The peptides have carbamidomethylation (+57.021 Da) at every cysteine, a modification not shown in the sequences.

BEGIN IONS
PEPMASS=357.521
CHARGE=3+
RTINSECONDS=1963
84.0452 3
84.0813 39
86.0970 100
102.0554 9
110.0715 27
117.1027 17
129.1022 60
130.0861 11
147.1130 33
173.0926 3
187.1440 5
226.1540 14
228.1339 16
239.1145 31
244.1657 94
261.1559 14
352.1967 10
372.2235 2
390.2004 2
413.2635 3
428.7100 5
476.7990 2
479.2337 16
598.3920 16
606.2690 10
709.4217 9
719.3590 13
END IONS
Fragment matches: imm E-H2O = 84.05, imm K-NH3 = 84.08, imm L/I = 86.10, imm E = 102.06, imm H = 110.07, y1-H2O = 129.10, y1-NH3 = 130.09, y1 = 147.11, a2 = 187.14, TH internal = 239.11, y3 = 261.16, b3 = 352.20, y4 = 390.20, y8++ = 428.71, y9++ = 479.23, y6 = 606.27, y7 = 719.36
Peptide matches:
1) ITHISEEGGK, 0.99
Modified residues: none; Bonds covered: 7 of 9; From protein: 3-hydroxydecanoyl-[acyl-carrier-protein] dehydratase (fabA, Q88FC4); Residues: 39-48; Species: Pseudomonas putida; Precursor neutral mass: 1069.541 Da; Stretches of unproven order: S5-E6

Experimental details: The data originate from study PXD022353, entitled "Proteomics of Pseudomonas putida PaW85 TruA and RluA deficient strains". This sample is of Pseudomonas putida KT2440 origin. Protein digestion was performed with trypsin. Mass spectrometer used: LTQ Orbitrap XL.